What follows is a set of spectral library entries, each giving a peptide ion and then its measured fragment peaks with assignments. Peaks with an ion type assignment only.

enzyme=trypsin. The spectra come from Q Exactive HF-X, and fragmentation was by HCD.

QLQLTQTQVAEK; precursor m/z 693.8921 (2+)
BEGIN PEAKS
1145.6311; 40.9 "y10"
1128.5980; 15.4 "y10-NH3"
1017.5700; 54.0 "y9"
904.4831; 85.0 "y8"
803.4374; 32.5 "y7"
786.4092; 11.4 "y7-NH3"
684.8869; 91.2 "precursor-H2O^2"
675.3779; 34.4 "y6"
574.3289; 10.6 "y5"
567.3221; 13.9 "b5-NH3"
564.3135; 16.0 "y10-H2O^2"
466.2738; 10.9 "b4-NH3"
446.2668; 18.7 "y4"
370.2134; 31.8 "b3"
353.1859; 100.0 "b3-NH3"
352.2020; 19.6 "b3-H2O"
347.1969; 38.7 "y3"
276.1585; 14.6 "y2"
242.1528; 42.2 "b2"
225.1255; 20.7 "b2-NH3"
224.1421; 27.7 "b2-H2O"
214.1577; 63.8 "a2"
147.1148; 28.4 "y1"
129.1040; 23.6 "y1-H2O"
101.0726; 41.6 "a1"
END PEAKS
Estimated probability: 0.99

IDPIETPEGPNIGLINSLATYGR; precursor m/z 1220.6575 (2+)
BEGIN PEAKS
1873.0068; 14.9 "y18"
1771.9619; 94.7 "y17"
1545.8589; 35.0 "y15"
1488.8344; 37.7 "y14"
1164.6498; 86.6 "y11"
1107.0975; 60.1 "y21^2 13C"
1106.6034; 37.2 "y21^2"
1098.0920; 25.3 "y21-NH3^2"
994.5443; 29.2 "y9"
937.0073; 42.2 "y18^2"
886.4822; 100.0 "y17^2"
881.4587; 41.2 "y8"
767.4131; 21.6 "y7"
669.3539; 93.1 "b6"
651.3433; 33.0 "b6-H2O"
608.3102; 23.6 "int. PEGPNI"
568.3036; 56.9 "b5"
567.2952; 39.6 "y5"
496.2588; 36.6 "y4"
455.2190; 33.8 "int. DPIE"
441.2419; 64.1 "int. PIET"
439.2602; 20.6 "b4"
411.2658; 17.1 "a4"
395.2072; 28.2 "y3"
340.1909; 88.1 "int. PIE"
326.1750; 66.5 "b3"
232.1433; 41.3 "y2"
211.1468; 45.5 "int. PI"
183.1516; 65.9 "int. PI-CO"
END PEAKS
Estimated probability: 0.99

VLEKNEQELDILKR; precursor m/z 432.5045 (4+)
BEGIN PEAKS
757.5035; 32.5 "y6"
693.4031; 34.0 "y11^2"
644.4172; 84.4 "y5"
543.3157; 34.3 "y13^3"
529.3882; 46.8 "y4"
416.3034; 59.8 "y3"
303.2173; 30.5 "y2"
185.1673; 100.0 "a2"
175.1211; 58.1 "y1"
END PEAKS
Estimated probability: 0.99

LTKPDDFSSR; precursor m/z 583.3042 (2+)
BEGIN PEAKS
951.4665; 9.1 "y8"
823.3685; 100.0 "y7"
726.3174; 5.5 "y6"
611.2865; 10.8 "y5"
574.3038; 9.5 "precursor-H2O^2"
526.7617; 5.1 "y9^2"
496.2575; 9.8 "y4"
476.2365; 32.0 "y8^2"
467.7253; 4.5 "y8-NH3^2"
412.1866; 6.1 "y7^2"
325.2282; 2.6 "b3-H2O"
230.1528; 19.5 "int. TK"
215.1419; 7.4 "b2"
212.1426; 5.5 "int. TK-H2O"
187.1466; 8.5 "a2"
175.1212; 8.4 "y1"
END PEAKS
Estimated probability: 0.99